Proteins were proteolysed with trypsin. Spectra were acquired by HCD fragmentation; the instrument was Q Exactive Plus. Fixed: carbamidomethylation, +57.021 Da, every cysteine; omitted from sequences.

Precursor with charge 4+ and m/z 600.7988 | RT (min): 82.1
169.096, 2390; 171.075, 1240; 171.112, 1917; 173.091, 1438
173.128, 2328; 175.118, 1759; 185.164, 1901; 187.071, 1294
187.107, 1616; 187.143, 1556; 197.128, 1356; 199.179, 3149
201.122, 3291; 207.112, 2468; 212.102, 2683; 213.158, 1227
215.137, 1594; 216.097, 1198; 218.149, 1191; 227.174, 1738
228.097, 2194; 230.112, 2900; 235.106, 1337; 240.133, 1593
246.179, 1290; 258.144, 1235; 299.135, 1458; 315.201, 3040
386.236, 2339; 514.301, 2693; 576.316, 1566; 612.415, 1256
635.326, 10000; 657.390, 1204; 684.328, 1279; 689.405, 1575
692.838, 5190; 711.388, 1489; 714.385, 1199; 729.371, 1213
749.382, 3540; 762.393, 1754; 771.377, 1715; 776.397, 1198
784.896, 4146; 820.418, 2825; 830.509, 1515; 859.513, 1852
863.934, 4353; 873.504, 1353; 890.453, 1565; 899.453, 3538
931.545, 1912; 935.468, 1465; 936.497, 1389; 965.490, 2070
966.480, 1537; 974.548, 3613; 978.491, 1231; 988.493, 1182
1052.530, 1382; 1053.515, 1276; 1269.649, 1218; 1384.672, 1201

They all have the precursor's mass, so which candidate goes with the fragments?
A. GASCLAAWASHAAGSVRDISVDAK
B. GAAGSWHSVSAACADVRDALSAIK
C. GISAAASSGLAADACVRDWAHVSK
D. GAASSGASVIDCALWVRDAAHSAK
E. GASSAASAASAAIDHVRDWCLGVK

(E)
The matched b and y ions number 2 for A, 1 for B, 2 for C, 1 for D and 15 for E.

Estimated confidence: 99%
Fragment matches: 635.326 = y10++; 692.838 = y11++; 863.934 = y15++; 784.896 = y13++; 749.382 = y12++; 899.453 = y16++; 230.112 = internal-SAA; 820.418 = y14++; 212.102 = internal-SAA-H2O; 762.393 = y6; 576.316 = y5; 890.453 = y16-H2O++; 246.179 = y2; 684.328 = b16++; 978.491 = y18++; 1269.649 = y10; 1384.672 = y11; 216.097 = b3